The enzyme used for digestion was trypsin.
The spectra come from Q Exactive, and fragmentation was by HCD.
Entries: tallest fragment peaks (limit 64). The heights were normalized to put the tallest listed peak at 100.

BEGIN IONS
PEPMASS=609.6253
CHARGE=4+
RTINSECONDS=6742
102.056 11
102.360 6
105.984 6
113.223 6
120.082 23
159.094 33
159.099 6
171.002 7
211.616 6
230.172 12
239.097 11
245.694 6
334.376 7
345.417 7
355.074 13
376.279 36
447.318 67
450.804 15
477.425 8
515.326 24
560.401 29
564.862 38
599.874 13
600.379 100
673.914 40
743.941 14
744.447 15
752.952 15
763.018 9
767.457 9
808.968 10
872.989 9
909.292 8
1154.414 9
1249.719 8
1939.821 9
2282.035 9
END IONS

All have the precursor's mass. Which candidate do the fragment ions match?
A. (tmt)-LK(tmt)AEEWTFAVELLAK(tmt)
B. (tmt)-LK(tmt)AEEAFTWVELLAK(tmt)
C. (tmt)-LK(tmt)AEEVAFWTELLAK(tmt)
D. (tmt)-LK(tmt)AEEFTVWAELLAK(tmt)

C = (tmt)-LK(tmt)AEEVAFWTELLAK(tmt). Matched b and y ions: 5 for A, 5 for B, 8 for C and 5 for D.

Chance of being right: 99%
Assignments: b7++ 600.379; y2+ 447.318; b8++ 673.914; b6++ 564.862; y1+ 376.279; imm. W 159.094; y3+ 560.401; b5++ 515.326; imm. F 120.082; b4++ 450.804; cleaved tag 230.172; imm. E 102.056; b10-NH3++ 808.968; b11-H2O++ 872.989